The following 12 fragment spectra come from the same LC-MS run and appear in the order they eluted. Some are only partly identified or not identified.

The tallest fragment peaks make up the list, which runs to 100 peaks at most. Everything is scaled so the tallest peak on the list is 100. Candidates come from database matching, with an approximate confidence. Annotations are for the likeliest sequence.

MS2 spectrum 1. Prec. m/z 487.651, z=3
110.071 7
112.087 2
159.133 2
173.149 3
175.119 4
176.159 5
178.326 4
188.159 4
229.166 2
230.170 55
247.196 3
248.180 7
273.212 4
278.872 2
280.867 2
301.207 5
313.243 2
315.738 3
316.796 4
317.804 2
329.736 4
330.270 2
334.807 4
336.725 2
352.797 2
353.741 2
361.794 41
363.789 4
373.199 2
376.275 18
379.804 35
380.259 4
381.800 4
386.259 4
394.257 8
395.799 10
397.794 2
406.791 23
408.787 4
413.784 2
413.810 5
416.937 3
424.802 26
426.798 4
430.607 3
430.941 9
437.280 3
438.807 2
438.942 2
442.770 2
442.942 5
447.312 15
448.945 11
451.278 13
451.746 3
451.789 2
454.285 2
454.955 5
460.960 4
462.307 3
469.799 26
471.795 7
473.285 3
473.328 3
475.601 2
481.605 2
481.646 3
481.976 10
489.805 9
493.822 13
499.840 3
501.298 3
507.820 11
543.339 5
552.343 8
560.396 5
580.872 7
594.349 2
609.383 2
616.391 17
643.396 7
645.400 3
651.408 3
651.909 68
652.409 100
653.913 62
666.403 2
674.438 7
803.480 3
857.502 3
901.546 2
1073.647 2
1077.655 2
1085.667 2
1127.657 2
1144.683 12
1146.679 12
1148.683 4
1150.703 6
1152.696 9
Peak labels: 230.170 = whole tag, 273.212 = a1, 301.207 = b1, 329.736 = b2^2+, 376.275 = y1, 394.257 = b3^2+, 447.312 = y2, 451.278 = b4^2+, 481.646 = precursor-18^3+, 481.976 = precursor-17^3+, 507.820 = b5^2+, 543.339 = b6^2+, 560.396 = y3, 580.872 = y6^2+, 674.438 = y4, 803.480 = y5, 901.546 = b4, 1085.667 = b6
Plausible peptides:
#1 (+229.16)-AK(+229.16)ENLAK(+229.16) (90%)
Calculated mass: 1459.9331 Da; Share of listed intensity explained: 20%; Order not fixed by the main ion series: none

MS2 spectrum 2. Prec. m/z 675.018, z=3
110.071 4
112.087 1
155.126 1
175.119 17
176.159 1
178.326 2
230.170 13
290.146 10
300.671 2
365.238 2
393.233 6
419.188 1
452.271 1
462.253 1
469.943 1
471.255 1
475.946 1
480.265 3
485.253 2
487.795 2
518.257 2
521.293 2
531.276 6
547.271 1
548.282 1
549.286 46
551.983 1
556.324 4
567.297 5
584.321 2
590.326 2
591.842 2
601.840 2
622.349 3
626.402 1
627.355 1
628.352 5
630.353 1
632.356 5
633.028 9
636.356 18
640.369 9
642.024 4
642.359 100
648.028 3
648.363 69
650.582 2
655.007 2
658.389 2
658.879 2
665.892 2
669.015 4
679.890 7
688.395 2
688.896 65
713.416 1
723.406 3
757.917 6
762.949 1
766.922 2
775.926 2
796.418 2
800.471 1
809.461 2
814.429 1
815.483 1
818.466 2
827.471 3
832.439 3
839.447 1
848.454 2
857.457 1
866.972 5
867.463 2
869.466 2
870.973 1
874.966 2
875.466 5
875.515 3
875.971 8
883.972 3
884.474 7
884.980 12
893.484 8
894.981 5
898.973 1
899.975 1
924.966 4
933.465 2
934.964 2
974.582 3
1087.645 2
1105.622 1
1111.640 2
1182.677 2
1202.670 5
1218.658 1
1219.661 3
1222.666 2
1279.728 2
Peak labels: 110.071 = imm. H, 112.087 = imm. R-17, 175.119 = y1, 230.170 = whole tag, 290.146 = y2, 365.238 = a1, 393.233 = b1, 419.188 = y3, 452.271 = a2, 462.253 = b2-18, 480.265 = b2, 487.795 = y6^2+, 518.257 = y4, 549.286 = b3-98, 556.324 = y7^2+, 591.842 = y8^2+, 640.369 = y9^2+, 642.359 = precursor-98^3+, 669.015 = precursor-18^3+, 679.890 = y10-18^2+, 688.896 = y10^2+, 723.406 = y11-98^2+, 766.922 = y12-98^2+, 814.429 = b6-98, 818.466 = b11-98^2+, 875.515 = y5, 875.971 = b12-98^2+, 924.966 = b12^2+, 974.582 = y6, 1111.640 = y7, 1182.677 = y8, 1279.728 = y9
Plausible peptides:
#1 (+229.16)-YSS(+79.97)PPAHVK(+229.16)VEDR (99%)
Calculated mass: 2022.0341 Da; Share of listed intensity explained: 56%; Order not fixed by the main ion series: none

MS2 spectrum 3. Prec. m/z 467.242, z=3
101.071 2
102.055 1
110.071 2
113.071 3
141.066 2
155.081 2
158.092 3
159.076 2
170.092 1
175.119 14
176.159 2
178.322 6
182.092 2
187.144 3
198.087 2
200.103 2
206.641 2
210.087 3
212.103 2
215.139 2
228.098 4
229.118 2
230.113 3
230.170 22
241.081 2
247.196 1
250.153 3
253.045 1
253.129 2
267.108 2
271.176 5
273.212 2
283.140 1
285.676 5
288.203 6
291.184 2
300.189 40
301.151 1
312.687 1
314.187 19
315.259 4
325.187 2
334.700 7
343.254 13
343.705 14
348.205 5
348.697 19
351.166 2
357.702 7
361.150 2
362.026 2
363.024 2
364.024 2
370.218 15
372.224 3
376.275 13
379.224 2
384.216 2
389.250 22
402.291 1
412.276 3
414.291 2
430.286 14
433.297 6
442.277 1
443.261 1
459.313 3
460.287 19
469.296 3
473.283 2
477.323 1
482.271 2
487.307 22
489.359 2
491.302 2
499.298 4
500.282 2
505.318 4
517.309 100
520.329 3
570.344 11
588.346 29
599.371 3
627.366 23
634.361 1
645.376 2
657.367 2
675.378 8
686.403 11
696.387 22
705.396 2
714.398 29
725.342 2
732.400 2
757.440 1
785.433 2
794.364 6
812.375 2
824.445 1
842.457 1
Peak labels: 141.066 = int SA-18, 158.092 = y1-17, 159.076 = int SA, 175.119 = y1, 187.144 = int TI-28, 200.103 = int AGA, 212.103 = int GAT-18, 215.139 = int TI, 230.113 = int GAT, 230.170 = whole tag, 250.153 = y5-18^2+, 271.176 = y2-17, 288.203 = y2, 301.151 = int AGAT, 315.259 = a1, 343.254 = b1, 357.702 = y8-18^2+, 372.224 = y3-17, 389.250 = y3, 402.291 = a2, 412.276 = b2-18, 430.286 = b2, 442.277 = y4-18, 443.261 = y4-17, 459.313 = a3, 460.287 = y4, 469.296 = b3-18, 487.307 = b3, 499.298 = y5-18, 500.282 = y5-17, 517.309 = y5, 570.344 = b4-98, 588.346 = y6, 627.366 = b5-98, 657.367 = y7-18, 675.378 = y7, 714.398 = b6-98, 725.342 = b5, 732.400 = y8, 785.433 = b7-98, 794.364 = b6-18, 812.375 = b6, 842.457 = b8-98
Plausible peptides:
#1 (+229.16)-LSGT(+79.97)GSAGATIR (95%)
Calculated mass: 1398.7071 Da; Share of listed intensity explained: 61%; Order not fixed by the main ion series: none

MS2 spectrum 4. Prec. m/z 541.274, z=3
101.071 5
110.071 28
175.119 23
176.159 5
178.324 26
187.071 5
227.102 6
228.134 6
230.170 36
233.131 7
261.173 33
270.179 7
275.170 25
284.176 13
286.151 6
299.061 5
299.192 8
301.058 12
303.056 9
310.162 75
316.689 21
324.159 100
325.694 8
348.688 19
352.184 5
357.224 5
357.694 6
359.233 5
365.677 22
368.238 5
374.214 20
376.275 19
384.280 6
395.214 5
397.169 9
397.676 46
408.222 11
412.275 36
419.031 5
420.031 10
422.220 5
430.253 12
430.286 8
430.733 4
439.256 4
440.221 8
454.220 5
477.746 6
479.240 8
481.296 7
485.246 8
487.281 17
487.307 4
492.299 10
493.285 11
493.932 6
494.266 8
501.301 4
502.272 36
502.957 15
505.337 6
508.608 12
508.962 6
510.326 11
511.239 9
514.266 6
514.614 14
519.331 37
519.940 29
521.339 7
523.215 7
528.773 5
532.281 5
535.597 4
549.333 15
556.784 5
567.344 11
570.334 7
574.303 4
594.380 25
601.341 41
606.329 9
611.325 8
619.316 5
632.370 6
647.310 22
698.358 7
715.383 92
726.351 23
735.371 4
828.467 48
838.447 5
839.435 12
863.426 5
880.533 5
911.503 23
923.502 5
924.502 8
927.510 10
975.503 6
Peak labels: 101.071 = imm. Q, 110.071 = imm. H, 175.119 = y1, 228.134 = int IN, 230.170 = whole tag, 275.170 = b3-98^2+, 286.151 = y2-17, 324.159 = b3^2+, 348.688 = b4-98^2+, 374.214 = y3, 397.169 = b1, 397.676 = b4^2+, 412.275 = b2-98, 454.220 = b5^2+, 485.246 = y4-17, 502.272 = y4, 511.239 = b6^2+, 519.940 = precursor-64^3+, 535.597 = precursor-17^3+, 549.333 = b3-98, 556.784 = y9^2+, 601.341 = y5, 619.316 = a3, 647.310 = b3, 698.358 = y6-17, 715.383 = y6, 828.467 = y7, 911.503 = y8-64, 923.502 = b6-98, 975.503 = y8
Plausible peptides:
#1 (+229.16)-S(+79.97)LHM(+15.99)INVQAQR (99%)
Calculated mass: 1620.8010 Da; Share of listed intensity explained: 49%; Order not fixed by the main ion series: A9-Q10

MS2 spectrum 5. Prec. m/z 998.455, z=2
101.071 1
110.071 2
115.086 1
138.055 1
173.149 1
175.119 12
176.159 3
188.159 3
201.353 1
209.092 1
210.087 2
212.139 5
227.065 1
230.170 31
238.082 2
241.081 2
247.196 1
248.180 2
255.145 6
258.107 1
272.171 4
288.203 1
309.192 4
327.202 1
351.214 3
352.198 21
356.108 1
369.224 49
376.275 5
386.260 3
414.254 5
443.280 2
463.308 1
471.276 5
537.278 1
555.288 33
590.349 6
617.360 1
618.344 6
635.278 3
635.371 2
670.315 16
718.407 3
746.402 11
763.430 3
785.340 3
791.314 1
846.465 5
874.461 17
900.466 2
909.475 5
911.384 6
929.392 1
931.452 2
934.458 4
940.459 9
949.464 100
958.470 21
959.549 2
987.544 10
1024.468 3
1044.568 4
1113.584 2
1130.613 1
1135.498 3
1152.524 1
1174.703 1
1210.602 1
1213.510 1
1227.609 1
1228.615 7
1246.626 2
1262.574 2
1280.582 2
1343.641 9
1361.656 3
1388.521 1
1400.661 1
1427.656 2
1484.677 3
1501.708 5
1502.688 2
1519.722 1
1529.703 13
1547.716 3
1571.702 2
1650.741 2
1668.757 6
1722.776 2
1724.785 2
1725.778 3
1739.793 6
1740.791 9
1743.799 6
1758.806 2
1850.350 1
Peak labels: 101.071 = imm. Q, 175.119 = y1, 230.170 = whole tag, 255.145 = y2-17, 272.171 = y2, 351.214 = y3-18, 352.198 = y3-17, 369.224 = y3, 386.260 = a2, 414.254 = b2, 443.280 = a3, 471.276 = b3, 537.278 = y5-18, 555.288 = y5, 590.349 = a4, 618.344 = b4, 670.315 = y6, 718.407 = a5, 746.402 = b5, 785.340 = y7, 846.465 = a6, 874.461 = b6, 911.384 = y9-98, 949.464 = precursor-98^2+, 959.549 = a7, 987.544 = b7, 1024.468 = y10-98, 1044.568 = b8, 1113.584 = b9-98, 1152.524 = y11-98, 1228.615 = b10-98, 1280.582 = y12-98, 1343.641 = b11-98, 1400.661 = b12-98, 1427.656 = y13-98, 1484.677 = y14-98, 1529.703 = b13-98, 1571.702 = y15-98
Plausible peptides:
#1 (+229.16)-PSGFQQIGS(+79.97)DDGEPPR (99%)
Calculated mass: 1994.8938 Da; Share of listed intensity explained: 72%; Order not fixed by the main ion series: P1-S2, G12-E13

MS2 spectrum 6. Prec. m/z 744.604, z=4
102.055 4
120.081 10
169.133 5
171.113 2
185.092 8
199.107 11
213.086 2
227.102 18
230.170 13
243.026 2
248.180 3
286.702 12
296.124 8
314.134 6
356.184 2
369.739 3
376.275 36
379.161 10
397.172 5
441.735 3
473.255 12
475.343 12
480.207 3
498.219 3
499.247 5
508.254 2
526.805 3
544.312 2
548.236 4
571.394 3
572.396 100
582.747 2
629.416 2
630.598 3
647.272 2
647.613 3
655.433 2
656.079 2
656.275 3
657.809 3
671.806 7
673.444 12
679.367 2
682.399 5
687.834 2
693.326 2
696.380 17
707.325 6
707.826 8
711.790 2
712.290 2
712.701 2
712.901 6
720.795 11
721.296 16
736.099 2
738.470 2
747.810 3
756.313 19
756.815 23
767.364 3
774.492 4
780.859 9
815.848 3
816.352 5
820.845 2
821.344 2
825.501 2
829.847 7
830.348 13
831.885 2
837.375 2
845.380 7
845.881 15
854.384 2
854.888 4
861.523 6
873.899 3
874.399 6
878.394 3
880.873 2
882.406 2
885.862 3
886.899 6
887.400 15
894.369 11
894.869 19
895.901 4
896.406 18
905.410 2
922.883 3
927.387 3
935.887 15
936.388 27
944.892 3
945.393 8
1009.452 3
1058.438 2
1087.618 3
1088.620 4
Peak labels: 102.055 = imm. E, 120.081 = imm. F, 171.113 = int TP-28, 199.107 = int TP, 227.102 = int EP, 230.170 = whole tag, 286.702 = y3^2+, 296.124 = int PES-18, 314.134 = int PES, 376.275 = y1, 441.735 = b6-98^2+, 473.255 = b2, 475.343 = y2, 499.247 = b7-98^2+, 544.312 = y8^2+, 548.236 = b7^2+, 572.396 = y3, 582.747 = b8-18^2+, 647.272 = b9-18^2+, 655.433 = y4-18, 656.275 = b9^2+, 671.806 = b10-98^2+, 673.444 = y4, 707.325 = b11-98^2+, 707.826 = b11-98^2+ 13C, 711.790 = b10-18^2+, 712.290 = b10-18^2+ 13C, 720.795 = b10^2+, 721.296 = b10^2+ 13C, 756.313 = b11^2+, 756.815 = b11^2+ 13C, 774.492 = y5, 780.859 = b12-98^2+, 820.845 = b12-18^2+, 821.344 = b12-18^2+ 13C, 829.847 = b12^2+, 845.380 = b13-98^2+, 861.523 = y6, 885.862 = b13-17^2+, 894.369 = b13^2+, 894.869 = b13^2+ 13C, 895.901 = b14-98^2+, 935.887 = b14-18^2+, 936.388 = b14-18^2+ 13C, 944.892 = b14^2+, 1087.618 = y8, 1088.620 = y8 13C
Plausible peptides:
#1 (+229.16)-NEPRSS(+79.97)DSEEAFETPESTTPVK(+229.16) (55%)
#2 (+229.16)-NEPRS(+79.97)SDSEEAFETPESTTPVK(+229.16) (45%)

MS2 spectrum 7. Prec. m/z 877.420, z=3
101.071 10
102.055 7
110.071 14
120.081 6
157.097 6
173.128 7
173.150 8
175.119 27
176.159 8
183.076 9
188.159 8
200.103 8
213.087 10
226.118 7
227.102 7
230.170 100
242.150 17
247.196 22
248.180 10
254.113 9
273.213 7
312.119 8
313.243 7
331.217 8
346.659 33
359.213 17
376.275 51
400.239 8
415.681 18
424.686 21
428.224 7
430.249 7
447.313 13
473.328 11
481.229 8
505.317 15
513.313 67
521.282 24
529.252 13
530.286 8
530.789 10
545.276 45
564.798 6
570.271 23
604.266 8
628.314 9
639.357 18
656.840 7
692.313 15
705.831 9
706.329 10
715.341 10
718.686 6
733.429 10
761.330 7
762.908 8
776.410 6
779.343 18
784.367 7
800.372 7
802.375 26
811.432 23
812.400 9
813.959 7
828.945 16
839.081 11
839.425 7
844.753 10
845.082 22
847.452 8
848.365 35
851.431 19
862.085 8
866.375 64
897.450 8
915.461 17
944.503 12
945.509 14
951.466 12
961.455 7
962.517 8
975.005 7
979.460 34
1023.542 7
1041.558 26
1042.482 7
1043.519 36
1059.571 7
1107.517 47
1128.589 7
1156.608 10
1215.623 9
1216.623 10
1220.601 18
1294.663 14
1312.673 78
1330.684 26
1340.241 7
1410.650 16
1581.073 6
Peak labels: 101.071 = imm. Q, 102.055 = imm. E, 110.071 = imm. H, 175.119 = y1, 226.118 = int PQ, 230.170 = whole tag, 242.150 = int IQ, 331.217 = a1, 359.213 = b1, 430.249 = b2, 513.313 = y4, 521.282 = y10-98^2+, 545.276 = b3, 564.798 = y11-98^2+, 570.271 = y10^2+, 628.314 = b4-64, 639.357 = y6-98, 656.840 = y13-98^2+, 692.313 = b4, 705.831 = y13^2+, 706.329 = y13^2+ 13C, 715.341 = b5-64, 761.330 = b5-18, 776.410 = y7-98, 779.343 = b5, 802.375 = b6-64, 844.753 = precursor-98^3+, 845.082 = precursor-98^3+ 13C, 847.452 = y8-98, 848.365 = b6-18, 866.375 = b6, 915.461 = b7-64, 944.503 = y9-98, 945.509 = y9-98 13C, 951.466 = a7, 961.455 = b7-18, 979.460 = b7, 1041.558 = y10-98, 1042.482 = y9, 1043.519 = b8-64, 1107.517 = b8, 1128.589 = y11-98, 1156.608 = b9-64, 1215.623 = y12-98, 1216.623 = y12-98 13C, 1220.601 = b9, 1312.673 = y13-98, 1410.650 = y13
Plausible peptides:
#1 (+229.16)-EADM(+15.99)SSIQIPSSPPAHGS(+79.97)PQLR (99%)
Calculated mass: 2629.2410 Da; Share of listed intensity explained: 63%; Order not fixed by the main ion series: P10-S12, P14-S18, P19-L21

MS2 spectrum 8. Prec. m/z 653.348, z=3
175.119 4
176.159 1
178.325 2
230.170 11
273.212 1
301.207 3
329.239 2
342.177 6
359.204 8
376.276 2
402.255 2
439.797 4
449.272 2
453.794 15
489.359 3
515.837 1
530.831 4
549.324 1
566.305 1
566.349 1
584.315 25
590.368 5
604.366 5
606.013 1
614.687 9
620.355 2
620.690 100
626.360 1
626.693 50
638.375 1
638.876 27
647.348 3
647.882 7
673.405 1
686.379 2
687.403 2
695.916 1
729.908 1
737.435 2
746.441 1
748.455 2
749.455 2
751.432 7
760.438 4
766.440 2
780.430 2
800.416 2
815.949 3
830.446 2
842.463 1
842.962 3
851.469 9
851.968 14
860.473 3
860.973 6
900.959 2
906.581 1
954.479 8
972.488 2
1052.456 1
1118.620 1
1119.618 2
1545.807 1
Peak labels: 175.119 = y1, 230.170 = whole tag, 273.212 = a1, 301.207 = b1, 342.177 = y3-17, 359.204 = y3, 402.255 = b2, 453.794 = b4^2+, 530.831 = b6^2+, 549.324 = b3, 566.305 = y5-18, 584.315 = y5, 604.366 = b7^2+, 620.690 = precursor-98^3+, 638.876 = b8-98^2+, 647.348 = precursor-18^3+, 687.403 = b9-98^2+, 729.908 = y11-98^2+, 751.432 = b10-98^2+, 780.430 = y12-98^2+, 800.416 = b10^2+, 906.581 = b4, 954.479 = y9-98, 1052.456 = y9
Plausible peptides:
#1 (+229.16)-ATFK(+229.16)PGFS(+79.97)PQPSR (99%)
Calculated mass: 1957.0228 Da; Share of listed intensity explained: 60%; Order not fixed by the main ion series: P5-G6, P9-Q10, P11-S12

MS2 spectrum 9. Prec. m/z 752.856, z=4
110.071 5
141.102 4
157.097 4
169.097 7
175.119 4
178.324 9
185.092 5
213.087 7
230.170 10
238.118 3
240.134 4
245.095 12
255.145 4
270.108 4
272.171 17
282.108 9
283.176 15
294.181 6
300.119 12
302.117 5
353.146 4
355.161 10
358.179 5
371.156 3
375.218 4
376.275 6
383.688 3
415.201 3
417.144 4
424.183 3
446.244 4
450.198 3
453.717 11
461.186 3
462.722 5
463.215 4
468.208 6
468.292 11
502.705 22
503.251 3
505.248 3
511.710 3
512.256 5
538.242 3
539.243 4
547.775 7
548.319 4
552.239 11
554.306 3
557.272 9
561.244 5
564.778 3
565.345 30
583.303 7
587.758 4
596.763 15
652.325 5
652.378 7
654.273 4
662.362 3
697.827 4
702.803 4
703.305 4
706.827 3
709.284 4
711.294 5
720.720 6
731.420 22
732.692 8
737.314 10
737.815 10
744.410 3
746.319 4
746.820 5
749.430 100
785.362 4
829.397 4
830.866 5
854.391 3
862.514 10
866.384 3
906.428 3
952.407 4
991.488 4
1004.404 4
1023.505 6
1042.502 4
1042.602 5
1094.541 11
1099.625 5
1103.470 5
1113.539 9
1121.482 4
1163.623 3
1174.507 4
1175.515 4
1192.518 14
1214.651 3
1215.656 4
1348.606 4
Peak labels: 110.071 = imm. H, 141.102 = int AP-28, 157.097 = int SP-28, 169.097 = int AP, 175.119 = y1, 185.092 = int SP, 213.087 = int PD, 230.170 = whole tag, 240.134 = int PAA, 245.095 = int PM(+15.99), 255.145 = y2-17, 270.108 = int DGP, 272.171 = y2, 282.108 = int PDS-18, 283.176 = y5^2+, 294.181 = int PPV, 300.119 = int PDS, 302.117 = int GPM(+15.99), 355.161 = int PAAD, 358.179 = int PM(+15.99)L, 371.156 = int APDS, 375.218 = y7^2+, 383.688 = b5-98^2+, 415.201 = int GPM(+15.99)L, 417.144 = int DGPM(+15.99), 446.244 = b2, 461.186 = b6^2+, 462.722 = b7-98^2+, 468.208 = int PDSPA, 468.292 = y4, 502.705 = b7-18^2+, 511.710 = b7^2+, 512.256 = b8-98^2+, 539.243 = int PDSPAA, 547.775 = b9-98^2+, 548.319 = y5-17, 552.239 = b8-18^2+, 561.244 = b8^2+, 565.345 = y5, 583.303 = b3, 587.758 = b9-18^2+, 596.763 = b9^2+, 652.325 = b4-98, 652.378 = y6, 702.803 = b11^2+, 703.305 = b11^2+ 13C, 731.420 = y7-18, 737.314 = b12-18^2+, 737.815 = b12-18^2+ 13C, 746.319 = b12^2+, 746.820 = b12^2+ 13C, 749.430 = y7, 862.514 = y8, 1004.404 = b7-18, 1023.505 = b8-98, 1042.602 = y10-64, 1094.541 = b9-98, 1099.625 = y11-64, 1103.470 = b8-18, 1121.482 = b8, 1163.623 = y11, 1174.507 = b9-18, 1175.515 = b9-18 13C, 1192.518 = b9, 1214.651 = y12-64, 1215.656 = y12-64 13C
Plausible peptides:
#1 (+229.16)-SEHS(+79.97)NGTVAPDSPAADGPM(+15.99)LPSPPVPR (99%)
Calculated mass: 3007.3950 Da; Share of listed intensity explained: 78%; Order not fixed by the main ion series: S1-E2, S4-G6, P10-D11, P13-D16, G17-M19, P24-V25

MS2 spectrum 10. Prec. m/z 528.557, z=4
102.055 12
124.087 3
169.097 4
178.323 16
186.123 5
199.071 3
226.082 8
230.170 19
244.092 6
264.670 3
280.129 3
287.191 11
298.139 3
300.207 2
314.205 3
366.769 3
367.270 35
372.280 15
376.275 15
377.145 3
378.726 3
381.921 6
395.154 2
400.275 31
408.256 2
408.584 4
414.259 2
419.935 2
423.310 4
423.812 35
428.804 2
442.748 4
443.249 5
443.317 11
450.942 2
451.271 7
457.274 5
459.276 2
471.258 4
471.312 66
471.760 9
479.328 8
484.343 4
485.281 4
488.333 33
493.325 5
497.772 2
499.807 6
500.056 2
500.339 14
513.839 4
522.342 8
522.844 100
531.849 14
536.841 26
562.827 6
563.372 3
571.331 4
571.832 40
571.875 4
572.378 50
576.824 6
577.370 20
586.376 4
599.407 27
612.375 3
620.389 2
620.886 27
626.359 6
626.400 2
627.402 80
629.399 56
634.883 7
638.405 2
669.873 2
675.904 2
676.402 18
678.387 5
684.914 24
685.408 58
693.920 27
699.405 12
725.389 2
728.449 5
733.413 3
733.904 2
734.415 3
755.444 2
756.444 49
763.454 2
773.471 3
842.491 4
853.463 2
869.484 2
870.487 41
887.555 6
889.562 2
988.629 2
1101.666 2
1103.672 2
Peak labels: 102.055 = imm. E, 226.082 = int EN-18, 230.170 = whole tag, 244.092 = int EN, 287.191 = b1, 367.270 = y2^2+, 372.280 = a2, 376.275 = y1, 400.275 = b2, 423.812 = y3^2+, 443.317 = a3, 471.312 = b3, 479.328 = y4-18^2+, 488.333 = y4^2+, 522.844 = y5-98^2+, 562.827 = y5-18^2+, 571.832 = y5^2+, 572.378 = y6-98^2+, 599.407 = a5, 627.402 = b5, 629.399 = y7-98^2+, 669.873 = y7-17^2+, 678.387 = y7^2+, 693.920 = y8-98^2+, 728.449 = a6, 733.904 = y8-18^2+, 756.444 = b6, 842.491 = a7, 853.463 = b7-17, 870.487 = b7
Plausible peptides:
#1 (+229.16)-GLAGVENVS(+79.97)ELK(+229.16)K(+229.16) (99%)
Calculated mass: 2110.2008 Da; Share of listed intensity explained: 64%; Order not fixed by the main ion series: G4-V5

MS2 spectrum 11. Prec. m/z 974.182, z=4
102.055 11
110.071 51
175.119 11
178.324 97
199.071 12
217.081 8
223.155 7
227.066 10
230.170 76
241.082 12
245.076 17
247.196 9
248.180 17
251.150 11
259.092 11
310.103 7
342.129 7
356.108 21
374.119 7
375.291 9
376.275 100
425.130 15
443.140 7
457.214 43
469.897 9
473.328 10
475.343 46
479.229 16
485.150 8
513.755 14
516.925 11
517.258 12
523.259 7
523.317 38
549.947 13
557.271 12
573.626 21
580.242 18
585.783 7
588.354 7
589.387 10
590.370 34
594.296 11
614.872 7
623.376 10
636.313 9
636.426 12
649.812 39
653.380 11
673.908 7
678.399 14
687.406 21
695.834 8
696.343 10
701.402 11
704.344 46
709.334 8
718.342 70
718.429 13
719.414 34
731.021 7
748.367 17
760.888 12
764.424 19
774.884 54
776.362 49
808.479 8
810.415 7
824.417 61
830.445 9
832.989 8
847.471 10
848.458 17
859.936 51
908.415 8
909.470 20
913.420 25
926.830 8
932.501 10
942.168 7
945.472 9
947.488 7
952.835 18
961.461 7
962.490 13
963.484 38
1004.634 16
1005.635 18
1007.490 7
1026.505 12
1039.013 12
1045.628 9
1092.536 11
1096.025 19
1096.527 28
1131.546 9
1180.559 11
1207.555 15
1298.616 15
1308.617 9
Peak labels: 102.055 = imm. E, 110.071 = imm. H, 217.081 = int ED-28, 223.155 = int HI-28, 227.066 = int ED-18, 230.170 = whole tag, 241.082 = int EE-18, 245.076 = int ED, 251.150 = int HI, 259.092 = int EE, 356.108 = int EED-18, 374.119 = int EED, 376.275 = y1, 457.214 = b7^2+, 475.343 = y2, 479.229 = b12^3+, 513.755 = b8^2+, 516.925 = b13^3+, 517.258 = b13^3+ 13C, 549.947 = b14^3+, 557.271 = b9^2+, 573.626 = b15^3+, 580.242 = b4, 585.783 = b10^2+, 590.370 = y3, 649.812 = b11^2+, 701.402 = y4-18, 709.334 = b12-18^2+, 718.342 = b12^2+, 719.414 = y4, 731.021 = b19^3+, 748.367 = a6, 774.884 = b13^2+, 776.362 = b6, 824.417 = b14^2+, 830.445 = y5-18, 848.458 = y5, 859.936 = b15^2+, 909.470 = b16^2+, 913.420 = b7, 945.472 = y6-18, 963.484 = y6, 1026.505 = b8, 1096.025 = b19^2+, 1096.527 = b19^2+ 13C, 1131.546 = b20^2+, 1207.555 = y8, 1298.616 = b11
Plausible peptides:
#1 (+229.16)-C(+45.99)GSGPVHISGQHLVAVEEDAES(+79.97)EDEDEEDVK(+229.16) (99%)
Calculated mass: 3892.7062 Da; Share of listed intensity explained: 64%; Order not fixed by the main ion series: C1-G4, P5-V6, E17-D19, E21-E23, D24-E25

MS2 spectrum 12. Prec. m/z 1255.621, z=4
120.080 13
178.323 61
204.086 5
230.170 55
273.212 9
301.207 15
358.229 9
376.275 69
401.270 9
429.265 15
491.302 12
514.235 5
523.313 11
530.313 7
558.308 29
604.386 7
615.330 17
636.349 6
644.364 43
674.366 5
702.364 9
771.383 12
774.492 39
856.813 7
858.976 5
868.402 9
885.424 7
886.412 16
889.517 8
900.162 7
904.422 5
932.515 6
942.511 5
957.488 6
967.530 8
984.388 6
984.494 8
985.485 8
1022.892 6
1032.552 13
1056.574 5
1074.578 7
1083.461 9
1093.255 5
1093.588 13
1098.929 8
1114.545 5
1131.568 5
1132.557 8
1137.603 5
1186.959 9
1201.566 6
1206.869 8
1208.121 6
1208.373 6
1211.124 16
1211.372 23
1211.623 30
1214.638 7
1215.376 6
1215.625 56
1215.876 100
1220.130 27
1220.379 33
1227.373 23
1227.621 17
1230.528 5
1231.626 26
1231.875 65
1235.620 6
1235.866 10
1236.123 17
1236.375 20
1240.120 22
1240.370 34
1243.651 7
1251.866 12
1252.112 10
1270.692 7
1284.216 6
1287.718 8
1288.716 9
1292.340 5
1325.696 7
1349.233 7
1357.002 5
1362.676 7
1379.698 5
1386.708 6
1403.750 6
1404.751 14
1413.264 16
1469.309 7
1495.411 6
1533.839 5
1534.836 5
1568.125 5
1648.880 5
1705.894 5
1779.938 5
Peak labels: 120.080 = imm. F, 230.170 = whole tag, 273.212 = a1, 301.207 = b1, 358.229 = b2, 376.275 = y1, 401.270 = a3, 429.265 = b3, 491.302 = y2, 514.235 = int DQNR, 523.313 = y7^2+, 530.313 = a4, 558.308 = b4, 604.386 = y3, 615.330 = b5, 644.364 = y9^2+, 674.366 = a6, 702.364 = b6, 771.383 = b7-98, 774.492 = y5, 885.424 = b8-98, 889.517 = y6, 967.530 = y15^2+, 984.494 = b9-98, 1098.929 = y24^3+, 1131.568 = b10-98, 1270.692 = y9-17, 1284.216 = y18^2+, 1287.718 = y9, 1288.716 = y9 13C, 1403.750 = y20-18^2+, 1469.309 = y21^2+
Plausible peptides:
#1 (+229.16)-AGAEGSS(+79.97)NVFSM(+15.99)FDQTQIQEFK(+229.16)EAFTVIDQNRDGIIDK(+229.16) (80%)
#2 (+229.16)-AGAEGSSNVFS(+79.97)M(+15.99)FDQTQIQEFK(+229.16)EAFTVIDQNRDGIIDK(+229.16) (10%)
#3 (+229.16)-AGAEGS(+79.97)SNVFSM(+15.99)FDQTQIQEFK(+229.16)EAFTVIDQNRDGIIDK(+229.16) (5%)

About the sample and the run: In terms of species, the sample is from Mus musculus. Protease for the digest: trypsin. Spectra were acquired on Orbitrap Fusion Lumos.